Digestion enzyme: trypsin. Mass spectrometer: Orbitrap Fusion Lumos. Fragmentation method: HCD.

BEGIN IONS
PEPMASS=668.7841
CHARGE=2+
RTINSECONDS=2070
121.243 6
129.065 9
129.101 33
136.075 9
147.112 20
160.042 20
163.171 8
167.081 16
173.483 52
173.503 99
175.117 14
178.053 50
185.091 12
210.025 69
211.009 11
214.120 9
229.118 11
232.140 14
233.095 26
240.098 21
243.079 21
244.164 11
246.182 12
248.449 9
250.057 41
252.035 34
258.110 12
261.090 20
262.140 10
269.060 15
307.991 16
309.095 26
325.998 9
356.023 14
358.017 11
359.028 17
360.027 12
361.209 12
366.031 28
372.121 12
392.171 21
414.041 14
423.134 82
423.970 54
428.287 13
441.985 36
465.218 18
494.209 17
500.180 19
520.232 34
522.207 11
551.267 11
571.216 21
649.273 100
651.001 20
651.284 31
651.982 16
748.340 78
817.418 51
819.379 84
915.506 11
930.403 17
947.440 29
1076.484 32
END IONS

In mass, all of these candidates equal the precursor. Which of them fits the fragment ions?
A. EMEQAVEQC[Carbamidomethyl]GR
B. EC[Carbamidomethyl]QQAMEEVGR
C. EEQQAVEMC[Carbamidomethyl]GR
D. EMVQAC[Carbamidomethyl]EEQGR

The answer is A.

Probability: 0.99
Matched peaks: 175.12 -> y1 | 232.14 -> y2 | 392.17 -> y3 | 520.23 -> y4 | 649.27 -> y5 | 748.34 -> y6 | 819.38 -> y7 | 947.44 -> y8 | 1076.48 -> y9 | 261.09 -> b2 | 930.40 -> y8-NH3 | 465.22 -> y8-H2O 2+ | 243.08 -> b2-H2O | 372.12 -> b3-H2O | 500.18 -> b4-H2O | 571.22 -> b5-H2O | 233.10 -> a2